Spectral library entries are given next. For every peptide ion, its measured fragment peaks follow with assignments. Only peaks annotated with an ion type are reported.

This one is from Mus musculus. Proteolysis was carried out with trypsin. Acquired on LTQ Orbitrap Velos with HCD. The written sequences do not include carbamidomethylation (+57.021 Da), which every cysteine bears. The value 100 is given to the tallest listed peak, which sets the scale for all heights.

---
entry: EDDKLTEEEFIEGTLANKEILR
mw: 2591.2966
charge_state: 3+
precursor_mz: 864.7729
productMz: [213.086,215.139,231.098,241.082,243.135,244.129,259.092,342.130,360.140,401.293,470.188,530.334,583.273,601.279,658.436,684.312,702.317,755.427,772.460,813.352,843.504,866.404,942.408,956.587,1057.635,1071.430,1089.452,1114.664,1225.694,1226.679,1236.510,1243.703,1356.792]
rel: [18,17,17,12,15,17,24,26,14,28,12,26,40,27,19,11,12,13,44,12,93,12,15,48,27,18,25,98,22,22,15,100,39]
annotation: ["int. TE-H2O","int. LT","int. TE","int. EE-H2O","int. IE","int. DK","int. EE","int. TEE-H2O","int. TEE","y3","b4-H2O","y4","b5-H2O","b5","y5","b6-H2O","b6","y6-NH3","y6","b7-H2O","y7","b15-H2O(2+)","b8-H2O","y8","y9","b9-H2O","b9","y10","y11-H2O","y11-NH3","b10","y11","y12"]
Confidence: near certain